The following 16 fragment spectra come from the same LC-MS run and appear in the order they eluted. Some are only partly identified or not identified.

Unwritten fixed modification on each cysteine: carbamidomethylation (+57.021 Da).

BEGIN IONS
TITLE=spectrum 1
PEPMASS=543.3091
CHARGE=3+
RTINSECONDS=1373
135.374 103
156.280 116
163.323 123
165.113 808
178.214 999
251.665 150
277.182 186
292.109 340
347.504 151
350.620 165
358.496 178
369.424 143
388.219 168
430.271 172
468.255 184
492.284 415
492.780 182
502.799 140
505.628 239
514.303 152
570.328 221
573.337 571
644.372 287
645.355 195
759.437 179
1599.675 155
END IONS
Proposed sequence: KTSATVGPK(gg)APSGGKK, high
Calculated monoisotopic mass: 1626.9053 Da
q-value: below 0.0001
Protein's organism: Homo sapiens
Fragment assignments:
  573.337 y6
  492.284 y9++
  644.372 y7
  570.328 y11++
  645.355 b7
  468.255 int(GPK(gg)A)
  492.780 b9++
  388.219 b4

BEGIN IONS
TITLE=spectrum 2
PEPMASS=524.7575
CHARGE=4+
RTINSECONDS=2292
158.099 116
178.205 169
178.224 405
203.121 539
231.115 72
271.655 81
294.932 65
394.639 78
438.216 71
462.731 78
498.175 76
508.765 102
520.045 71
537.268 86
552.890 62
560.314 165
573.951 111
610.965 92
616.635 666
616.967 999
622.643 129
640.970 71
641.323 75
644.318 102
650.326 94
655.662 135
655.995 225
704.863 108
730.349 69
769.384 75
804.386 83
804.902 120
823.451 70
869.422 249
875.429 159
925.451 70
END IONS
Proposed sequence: MVQEAEK(gg)YKAEDEKQR, moderate / MVQEAEKYK(gg)AEDEKQR, very low
The site of the modification is ambiguous.
Protein's organism: Homo sapiens
Fragment assignments for the first candidate:
  203.121 a2
  869.422 y13++
  655.995 y15+++ isotope
  560.314 y4
  875.429 y7
  655.662 y15+++
  622.643 y14+++
  804.902 y12++
  704.863 y10++
  804.386 y6
  271.655 y4-H2O++
  769.384 y11++
  231.115 b2
  438.216 y7++

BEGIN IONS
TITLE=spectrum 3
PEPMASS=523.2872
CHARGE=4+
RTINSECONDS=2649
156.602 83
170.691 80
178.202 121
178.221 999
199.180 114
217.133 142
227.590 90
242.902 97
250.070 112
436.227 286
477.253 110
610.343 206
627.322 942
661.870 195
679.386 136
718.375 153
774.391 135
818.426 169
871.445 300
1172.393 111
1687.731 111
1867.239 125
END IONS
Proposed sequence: KAHLGTALK(gg)ANPFGGASHAK, low / K(gg)AHLGTALKANPFGGASHAK, very low
The site of the modification is ambiguous.
Fragment assignments for the first candidate:
  627.322 y7
  871.445 y9
  436.227 y9++
  610.343 b11++
  217.133 b4-NH3++
  679.386 b7
  774.391 y8

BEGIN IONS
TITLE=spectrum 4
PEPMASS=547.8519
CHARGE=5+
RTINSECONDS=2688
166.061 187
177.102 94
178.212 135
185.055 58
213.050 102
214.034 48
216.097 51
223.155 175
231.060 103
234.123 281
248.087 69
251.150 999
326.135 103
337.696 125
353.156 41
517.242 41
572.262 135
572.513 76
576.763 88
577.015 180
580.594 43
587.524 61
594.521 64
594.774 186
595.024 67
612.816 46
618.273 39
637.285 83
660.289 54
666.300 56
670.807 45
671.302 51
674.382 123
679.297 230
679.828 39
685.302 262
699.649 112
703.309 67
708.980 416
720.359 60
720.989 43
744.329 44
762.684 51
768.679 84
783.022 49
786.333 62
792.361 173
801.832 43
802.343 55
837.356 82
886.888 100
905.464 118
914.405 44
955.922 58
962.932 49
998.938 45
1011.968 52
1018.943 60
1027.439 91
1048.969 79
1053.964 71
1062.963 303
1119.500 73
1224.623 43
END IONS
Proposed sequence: LHPESKDDK(gg)HGSYEDAVHSGALND, low / LHPESK(gg)DDKHGSYEDAVHSGALND, low
The site of the modification is ambiguous.
Protein's organism: Homo sapiens
Fragment assignments for the first candidate:
  251.150 b2
  223.155 a2
  792.361 b21+++
  231.060 y2-NH3
  768.679 b20+++
  248.087 y2
  786.333 y15++
  955.922 y17-H2O++
  1011.968 b17++
  216.097 int(SGA)
  671.302 b11-NH3++
  353.156 int(HSGA)
  679.828 b11++
  618.273 b15+++

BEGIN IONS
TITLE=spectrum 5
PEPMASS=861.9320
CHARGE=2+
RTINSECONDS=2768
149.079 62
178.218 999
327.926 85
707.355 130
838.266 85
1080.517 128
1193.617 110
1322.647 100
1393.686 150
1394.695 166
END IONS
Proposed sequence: SK(gg)AELMEISEDKTK, high
Calculated monoisotopic mass: 1721.8506 Da
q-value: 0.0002
Protein's organism: Homo sapiens
Fragment assignments:
  1394.695 y12 isotope
  1393.686 y12
  707.355 y6
  1080.517 y9
  1322.647 y11

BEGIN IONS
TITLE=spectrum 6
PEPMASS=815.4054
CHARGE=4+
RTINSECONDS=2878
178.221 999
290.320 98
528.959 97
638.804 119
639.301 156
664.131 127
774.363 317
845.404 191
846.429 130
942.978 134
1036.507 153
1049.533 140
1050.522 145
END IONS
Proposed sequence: KESKEEETSIDVAGKPNEVTK(gg)AAESPDQK, low / KESKEEETSIDVAGK(gg)PNEVTKAAESPDQK, very low
The site of the modification is ambiguous.
Fragment assignments for the first candidate:
  774.363 y7
  845.404 y8
  639.301 b11++ isotope
  1049.533 y19++
  638.804 b11++

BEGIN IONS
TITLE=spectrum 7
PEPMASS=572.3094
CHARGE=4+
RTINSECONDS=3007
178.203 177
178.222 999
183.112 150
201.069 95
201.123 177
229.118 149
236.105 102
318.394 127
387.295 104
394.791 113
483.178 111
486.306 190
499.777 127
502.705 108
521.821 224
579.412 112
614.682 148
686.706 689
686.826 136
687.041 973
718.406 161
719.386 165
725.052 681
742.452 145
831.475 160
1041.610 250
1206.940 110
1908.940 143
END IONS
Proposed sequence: LDSEDKDKEGKPLLK(gg)AVMR, high
Calculated monoisotopic mass: 2285.2049 Da
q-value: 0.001
Protein's organism: Homo sapiens
Fragment assignments:
  687.041 y17+++ isotope
  686.706 y17+++
  725.052 y18+++
  1041.610 y8
  201.123 a2
  718.406 y5
  831.475 y6
  229.118 b2
  614.682 y15+++
  742.452 y12++

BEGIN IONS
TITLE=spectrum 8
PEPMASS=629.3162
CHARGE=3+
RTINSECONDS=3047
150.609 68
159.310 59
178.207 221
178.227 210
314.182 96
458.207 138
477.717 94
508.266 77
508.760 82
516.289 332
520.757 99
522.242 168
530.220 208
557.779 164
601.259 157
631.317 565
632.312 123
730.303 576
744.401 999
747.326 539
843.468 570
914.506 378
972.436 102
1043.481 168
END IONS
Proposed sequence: REEDAEK(gg)AVIDLNNR, very high
Calculated monoisotopic mass: 1884.9290 Da
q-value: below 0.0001
Protein's organism: Homo sapiens
Fragment assignments:
  744.401 y6
  730.303 b6
  843.468 y7
  631.317 y5
  914.506 y8
  516.289 y4
  530.220 b4
  522.242 b8++
  1043.481 b8
  601.259 b5
  972.436 b7
  314.182 int(K(gg)A)
  477.717 b7-H2O++

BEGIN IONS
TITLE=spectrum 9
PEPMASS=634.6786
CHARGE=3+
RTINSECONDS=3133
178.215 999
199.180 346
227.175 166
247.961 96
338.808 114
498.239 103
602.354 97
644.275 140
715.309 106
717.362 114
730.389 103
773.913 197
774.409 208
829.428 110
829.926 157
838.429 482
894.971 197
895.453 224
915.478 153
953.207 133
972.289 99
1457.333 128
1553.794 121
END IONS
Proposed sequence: ILELDQFKGQQGQK(gg)R, high
Calculated monoisotopic mass: 1901.0119 Da
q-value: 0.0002
Protein's organism: Homo sapiens
Fragment assignments:
  838.429 y13++
  199.180 a2
  774.409 y12++ isotope
  894.971 y14++
  773.913 y12++
  227.175 b2
  829.926 y13-NH3++
  915.478 y7
  717.362 y11++
  829.428 y13-H2O++
  730.389 y5

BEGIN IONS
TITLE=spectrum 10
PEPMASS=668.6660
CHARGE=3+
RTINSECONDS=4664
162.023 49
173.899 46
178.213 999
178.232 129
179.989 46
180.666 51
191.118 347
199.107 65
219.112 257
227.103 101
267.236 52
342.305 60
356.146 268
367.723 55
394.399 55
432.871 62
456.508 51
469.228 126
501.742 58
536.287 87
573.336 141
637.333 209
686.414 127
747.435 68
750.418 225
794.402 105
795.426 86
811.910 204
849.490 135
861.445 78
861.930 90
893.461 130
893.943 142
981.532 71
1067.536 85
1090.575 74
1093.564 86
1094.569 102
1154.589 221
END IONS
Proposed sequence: AFYPEEISSMVLTK(gg)M(ox)K, high
Calculated monoisotopic mass: 2002.9744 Da
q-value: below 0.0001
Protein's organism: Homo sapiens
Fragment assignments:
  191.118 a2
  356.146 int(PEE)
  219.112 b2
  750.418 y5
  1154.589 y9
  637.333 y4
  811.910 y13++
  573.336 y4-CH4SO
  849.490 y6
  469.228 int(PEEI)
  536.287 y3

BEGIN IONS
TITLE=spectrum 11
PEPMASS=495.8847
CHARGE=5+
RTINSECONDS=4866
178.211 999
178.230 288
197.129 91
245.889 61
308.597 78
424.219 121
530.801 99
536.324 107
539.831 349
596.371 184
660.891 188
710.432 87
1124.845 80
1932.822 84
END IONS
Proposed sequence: QLAQIK(gg)EMVELPLRHPALFK, low
Fragment assignments:
  539.831 y9++
  660.891 y11++
  596.371 y10++
  424.219 b4-NH3
  536.324 b5-H2O
  710.432 y12++

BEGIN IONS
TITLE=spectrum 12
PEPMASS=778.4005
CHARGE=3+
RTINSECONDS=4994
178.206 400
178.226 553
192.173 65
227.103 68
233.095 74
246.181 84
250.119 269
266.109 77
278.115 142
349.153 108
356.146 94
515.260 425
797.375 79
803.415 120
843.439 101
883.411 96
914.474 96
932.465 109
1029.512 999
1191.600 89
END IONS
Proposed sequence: NYASAK(gg)LSELLPEEVEAEVK, high
Calculated monoisotopic mass: 2332.1798 Da
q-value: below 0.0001
Protein's organism: Homo sapiens
Fragment assignments:
  1029.512 y9
  515.260 y9++
  250.119 a2
  278.115 b2
  803.415 y7
  932.465 y8
  349.153 b3
  356.146 int(PEE)
  1191.600 b10
  246.181 y2
  227.103 int(PE)

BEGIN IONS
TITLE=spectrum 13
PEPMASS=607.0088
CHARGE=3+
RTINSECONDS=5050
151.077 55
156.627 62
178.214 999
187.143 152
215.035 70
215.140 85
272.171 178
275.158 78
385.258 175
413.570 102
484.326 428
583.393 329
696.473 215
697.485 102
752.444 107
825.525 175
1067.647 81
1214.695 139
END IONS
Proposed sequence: ITDFQFK(gg)ELVVLPR, very high
Calculated monoisotopic mass: 1818.0040 Da
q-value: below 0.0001
Protein's organism: Homo sapiens
Fragment assignments:
  484.326 y4
  583.393 y5
  696.473 y6
  272.171 y2
  825.525 y7
  385.258 y3
  187.143 a2
  215.140 b2
  1067.647 y8

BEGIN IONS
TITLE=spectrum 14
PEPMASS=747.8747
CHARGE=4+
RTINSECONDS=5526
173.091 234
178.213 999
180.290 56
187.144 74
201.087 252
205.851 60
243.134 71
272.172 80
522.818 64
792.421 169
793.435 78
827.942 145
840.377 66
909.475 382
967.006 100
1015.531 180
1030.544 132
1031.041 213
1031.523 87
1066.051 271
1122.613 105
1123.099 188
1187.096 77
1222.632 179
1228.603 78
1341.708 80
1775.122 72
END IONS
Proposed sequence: AEGSEAAELAEIYAK(gg)LEEIEADKAPAR, high
Calculated monoisotopic mass: 2987.4724 Da
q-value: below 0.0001
Protein's organism: Homo sapiens
Fragment assignments:
  909.475 y15++
  1066.051 y18++
  201.087 b2
  173.091 a2
  1031.041 y17++ isotope
  1222.632 y21++
  792.421 y13++
  827.942 y14++
  1030.544 y17++
  1122.613 y19++
  1341.708 y12
  1228.603 y11
  1187.096 y20++
  243.134 int(EL)
  840.377 b9-H2O

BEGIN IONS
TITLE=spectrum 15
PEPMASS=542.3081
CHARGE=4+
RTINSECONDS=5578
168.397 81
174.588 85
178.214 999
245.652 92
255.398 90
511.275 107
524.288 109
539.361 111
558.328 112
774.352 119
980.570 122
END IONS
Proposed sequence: RVGLIHMLTHLAEALHQAR, low
Fragment assignments:
  539.361 b5
  511.275 y4

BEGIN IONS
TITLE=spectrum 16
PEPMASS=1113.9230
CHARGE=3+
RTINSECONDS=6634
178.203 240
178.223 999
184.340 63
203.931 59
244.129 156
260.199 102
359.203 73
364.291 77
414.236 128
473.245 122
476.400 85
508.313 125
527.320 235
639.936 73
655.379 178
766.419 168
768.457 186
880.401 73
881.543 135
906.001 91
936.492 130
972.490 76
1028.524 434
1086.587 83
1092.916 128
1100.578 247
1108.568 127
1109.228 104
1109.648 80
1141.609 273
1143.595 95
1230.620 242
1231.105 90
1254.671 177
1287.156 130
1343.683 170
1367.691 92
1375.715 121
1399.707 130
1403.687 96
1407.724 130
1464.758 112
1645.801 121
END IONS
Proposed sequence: VADKIQLINNMLDKVNEM(ox)IIGGGMAFTFLK, moderate / VADKIQLINNM(ox)LDKVNEMIIGGGMAFTFLK, very low
The site of the modification is ambiguous.
Protein's organism: Homo sapiens
Fragment assignments for the first candidate:
  1028.524 y10
  1141.609 y11
  527.320 b5
  768.457 b7
  655.379 b6
  881.543 b8
  936.492 y17++
  1407.724 b26-H2O++
  414.236 b4
  508.313 y4
  260.199 y2
  1109.648 b10

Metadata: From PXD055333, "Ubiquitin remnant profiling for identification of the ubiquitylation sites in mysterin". Source organism: Homo sapiens. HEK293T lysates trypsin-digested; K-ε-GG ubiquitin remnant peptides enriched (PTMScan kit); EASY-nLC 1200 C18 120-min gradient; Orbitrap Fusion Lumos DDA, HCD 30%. Sample conditions: strain: HEK293T; material: cells; genotype: mysterin RING finger and RZ finger mutant (H4014N/H4509A) overexpression; extract: K-ε-GG ubiquitin remnant peptide enrichment. Proteins were subjected to digestion with trypsin. For these measurements the instrument was Orbitrap Fusion Lumos and fragmentation was done by HCD.